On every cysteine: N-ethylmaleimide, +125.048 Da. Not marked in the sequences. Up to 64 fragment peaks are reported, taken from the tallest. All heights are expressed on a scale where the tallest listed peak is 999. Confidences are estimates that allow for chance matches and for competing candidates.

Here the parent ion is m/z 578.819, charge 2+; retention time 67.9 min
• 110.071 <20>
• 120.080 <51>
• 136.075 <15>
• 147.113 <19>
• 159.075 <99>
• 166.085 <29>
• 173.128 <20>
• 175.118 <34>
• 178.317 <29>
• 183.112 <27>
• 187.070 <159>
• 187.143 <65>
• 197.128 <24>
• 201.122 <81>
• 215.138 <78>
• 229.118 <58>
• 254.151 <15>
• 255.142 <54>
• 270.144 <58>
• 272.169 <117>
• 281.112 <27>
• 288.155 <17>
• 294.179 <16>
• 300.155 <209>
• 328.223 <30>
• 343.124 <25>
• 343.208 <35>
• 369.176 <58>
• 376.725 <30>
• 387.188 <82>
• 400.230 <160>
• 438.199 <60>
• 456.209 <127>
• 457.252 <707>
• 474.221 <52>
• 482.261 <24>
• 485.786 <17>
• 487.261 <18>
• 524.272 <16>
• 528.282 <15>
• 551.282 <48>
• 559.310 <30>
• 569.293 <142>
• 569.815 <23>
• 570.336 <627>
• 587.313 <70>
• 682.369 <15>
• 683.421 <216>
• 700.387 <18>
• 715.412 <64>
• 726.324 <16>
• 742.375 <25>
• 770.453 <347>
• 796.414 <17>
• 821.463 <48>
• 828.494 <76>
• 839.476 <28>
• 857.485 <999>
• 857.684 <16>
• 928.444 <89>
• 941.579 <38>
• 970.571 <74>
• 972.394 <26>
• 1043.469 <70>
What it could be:
1. DAISSLIGGAPR (50%)
2. DAISSLLGGAPR (50%)
Precursor neutral mass: 1155.623 Da
Ions assigned (best match): 159.08 [a2+]; 173.13 [IS-CO internal]; 175.12 [y1+]; 183.11 [IS-H2O internal]; 187.07 [b2+]; 201.12 [IS internal]; 255.14 [y2-NH3+]; 270.14 [ISS-H2O internal]; 272.17 [y2+]; 288.16 [ISS internal]; 300.16 [b3+]; 343.21 [y3+]; 369.18 [b4-H2O+]; 376.73 [y8-H2O++]; 387.19 [b4+]; 400.23 [y4+]; 456.21 [b5-H2O+]; 457.25 [y5+]; 474.22 [b5+]; 485.79 [y10++]; 569.29 [b6-H2O+]; 569.82 [parent-H2O++]; 570.34 [y6+]; 682.37 [b7-H2O+]; 683.42 [y7+]; 700.39 [b7+]; 770.45 [y8+]; 796.41 [b9-H2O+]; 839.48 [y9-H2O+]; 857.49 [y9+]; 970.57 [y10+]

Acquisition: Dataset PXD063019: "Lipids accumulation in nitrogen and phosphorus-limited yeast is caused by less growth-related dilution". The study covers Yarrowia lipolytica and Rhodotorula toruloides. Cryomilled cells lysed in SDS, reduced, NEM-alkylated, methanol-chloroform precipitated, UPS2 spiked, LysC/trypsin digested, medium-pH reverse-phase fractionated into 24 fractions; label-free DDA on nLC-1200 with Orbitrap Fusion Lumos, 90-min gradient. Experimental condition: strain: IFO0880; material: cells; method: label-free data-dependent acquisition, Orbitrap Fusion Lumos. Enzymatic digestion was performed using trypsin. MS2 fragmentation method: HCD.